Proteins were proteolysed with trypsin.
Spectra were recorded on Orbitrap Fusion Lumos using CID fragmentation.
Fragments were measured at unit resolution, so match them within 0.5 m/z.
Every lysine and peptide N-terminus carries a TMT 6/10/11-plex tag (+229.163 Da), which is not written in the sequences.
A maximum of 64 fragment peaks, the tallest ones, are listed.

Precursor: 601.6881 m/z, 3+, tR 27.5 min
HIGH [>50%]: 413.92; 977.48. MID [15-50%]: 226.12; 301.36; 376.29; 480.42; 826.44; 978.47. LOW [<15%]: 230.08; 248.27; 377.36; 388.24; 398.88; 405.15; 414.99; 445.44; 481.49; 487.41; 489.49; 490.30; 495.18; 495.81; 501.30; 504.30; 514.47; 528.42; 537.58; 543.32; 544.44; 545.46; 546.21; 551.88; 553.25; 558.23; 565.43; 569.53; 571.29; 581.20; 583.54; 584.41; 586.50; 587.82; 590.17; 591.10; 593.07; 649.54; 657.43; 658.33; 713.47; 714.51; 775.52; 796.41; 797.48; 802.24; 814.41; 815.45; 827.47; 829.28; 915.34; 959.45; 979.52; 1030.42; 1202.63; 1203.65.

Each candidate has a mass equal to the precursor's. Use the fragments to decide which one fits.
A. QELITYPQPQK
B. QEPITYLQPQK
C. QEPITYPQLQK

QELITYPQPQK, listed as A. How many b and y ions does each candidate match? 12 for A, 6 for B and 4 for C.

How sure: very high
Fragment assignments: 413.92 -> y5++ | 977.48 -> b6+ | 480.42 -> b6-H2O++ | 978.47 -> b6+ iso1 | 376.29 -> y1+ | 301.36 -> y3++ | 826.44 -> y5+ | 1202.63 -> b8+ | 814.41 -> b5+ | 827.47 -> y5+ iso1 | 796.41 -> b5-H2O+ | 504.30 -> y2+ | 713.47 -> b4+ | 495.18 -> y6++ | 377.36 -> y1+ iso1 | 797.48 -> b5-H2O+ iso1